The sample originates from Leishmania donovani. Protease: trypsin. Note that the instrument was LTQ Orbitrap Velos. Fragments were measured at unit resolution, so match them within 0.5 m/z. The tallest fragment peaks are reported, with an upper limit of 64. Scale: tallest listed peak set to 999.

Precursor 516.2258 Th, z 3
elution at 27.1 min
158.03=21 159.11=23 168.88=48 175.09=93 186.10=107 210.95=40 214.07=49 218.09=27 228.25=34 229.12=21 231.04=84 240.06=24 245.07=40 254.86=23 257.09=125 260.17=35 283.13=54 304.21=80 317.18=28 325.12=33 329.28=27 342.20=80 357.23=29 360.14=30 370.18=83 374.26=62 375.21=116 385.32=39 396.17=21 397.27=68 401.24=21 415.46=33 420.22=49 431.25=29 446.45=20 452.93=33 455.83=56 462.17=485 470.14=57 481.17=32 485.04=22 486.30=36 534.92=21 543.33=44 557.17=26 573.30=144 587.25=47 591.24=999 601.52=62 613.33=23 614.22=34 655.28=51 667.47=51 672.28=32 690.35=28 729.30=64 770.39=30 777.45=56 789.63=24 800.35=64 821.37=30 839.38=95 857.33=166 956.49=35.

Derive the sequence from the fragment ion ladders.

Given a precursor m/z of 516.2258 and a charge of 3+, the neutral mass equals 1545.656 Da.

y ladder as read from the C-terminus, with water plus a proton (19.018) as the base:
y1 175.09: +156.07 = R
y2 304.21: +129.12 = E
y3 375.21: +71.00 = A
y4 462.17: +86.96 = S
y5 591.24: +129.07 = E
y6 690.35: +99.11 = V
y7 777.45: +87.10 = S
Spacing between the final y ion and MH+: 769.21 = a gap of unknown composition

b series read N-terminus first; origin at a proton (1.007):
b2 214.07: +213.06 = a gap that fits G + R, or N + V (order open)
b3 374.26: +160.19 = C(+57.02)
b ion 655.28: +281.02 = a gap of unknown composition
b ion 770.39: +115.11 = D
b ion 857.33: +86.94 = S
b ion 956.49: +99.16 = V

Combined: <gap 213.06>C(cam)<gap 281.02>DSVESAER. These steps give only the mass of each gap.

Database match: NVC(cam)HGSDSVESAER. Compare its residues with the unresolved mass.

- NV: calculated 213.111, observed 213.06
- HGS: calculated 281.112, observed 281.02
The peptide's calculated mass is 1545.648 Da.

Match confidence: 0.99
Ion assignments: 175.09 [y1]; 186.10 [a2]; 214.07 [b2]; 304.21 [y2]; 374.26 [b3]; 375.21 [y3]; 462.17 [y4]; 543.33 [b10++]; 573.30 [y5-H2O]; 591.24 [y5]; 655.28 [b6]; 667.47 [y12++]; 690.35 [y6]; 770.39 [b7]; 777.45 [y7]; 839.38 [b8-H2O]; 857.33 [b8]; 956.49 [b9]